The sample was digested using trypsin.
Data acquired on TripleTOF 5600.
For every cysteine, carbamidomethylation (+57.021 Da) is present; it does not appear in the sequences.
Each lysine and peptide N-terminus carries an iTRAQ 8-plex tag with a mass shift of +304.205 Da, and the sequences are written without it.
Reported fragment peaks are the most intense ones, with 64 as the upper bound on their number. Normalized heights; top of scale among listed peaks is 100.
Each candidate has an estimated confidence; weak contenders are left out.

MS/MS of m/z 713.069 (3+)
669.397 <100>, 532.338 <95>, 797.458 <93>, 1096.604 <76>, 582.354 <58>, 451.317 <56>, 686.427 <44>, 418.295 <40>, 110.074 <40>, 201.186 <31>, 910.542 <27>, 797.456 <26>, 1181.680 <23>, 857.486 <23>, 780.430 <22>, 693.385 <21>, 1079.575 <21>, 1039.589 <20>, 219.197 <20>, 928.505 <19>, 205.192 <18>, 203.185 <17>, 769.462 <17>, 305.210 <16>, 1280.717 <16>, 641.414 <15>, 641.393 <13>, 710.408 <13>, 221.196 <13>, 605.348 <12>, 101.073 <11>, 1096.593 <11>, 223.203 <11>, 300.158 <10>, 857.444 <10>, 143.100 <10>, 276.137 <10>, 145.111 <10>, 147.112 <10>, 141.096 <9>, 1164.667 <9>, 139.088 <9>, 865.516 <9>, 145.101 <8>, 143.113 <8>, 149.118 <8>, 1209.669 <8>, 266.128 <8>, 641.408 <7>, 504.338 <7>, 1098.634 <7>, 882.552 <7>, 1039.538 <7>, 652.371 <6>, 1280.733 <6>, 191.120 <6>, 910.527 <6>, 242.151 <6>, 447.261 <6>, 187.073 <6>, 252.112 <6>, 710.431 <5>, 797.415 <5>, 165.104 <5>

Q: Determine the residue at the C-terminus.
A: That is lysine (K).

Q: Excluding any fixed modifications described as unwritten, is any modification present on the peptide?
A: Modifications to report: none.

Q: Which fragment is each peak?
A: {"110.074": "imm H", "187.073": "int EG", "242.151": "int QL", "305.210": "intact tag", "418.295": "b1", "447.261": "b5-NH3^2+", "451.317": "y1", "504.338": "a2", "532.338": "b2", "582.354": "y2", "605.348": "b8^2+", "641.408": "a3", "652.371": "b3-NH3", "669.397": "b3", "693.385": "y3-NH3", "710.408": "y3", "769.462": "a4", "780.430": "b4-NH3", "797.458": "b4", "857.486": "y4", "910.542": "b5", "928.505": "y5", "1039.589": "b6", "1079.575": "b7-NH3", "1096.604": "b7", "1098.634": "y7", "1209.669": "b8", "1280.733": "b9"}

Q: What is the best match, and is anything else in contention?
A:
#1 LNHQLEGLAFQMK (secure)

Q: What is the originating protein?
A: Apolipoprotein A-IV (APOA4, M3W955), residues 234 to 246.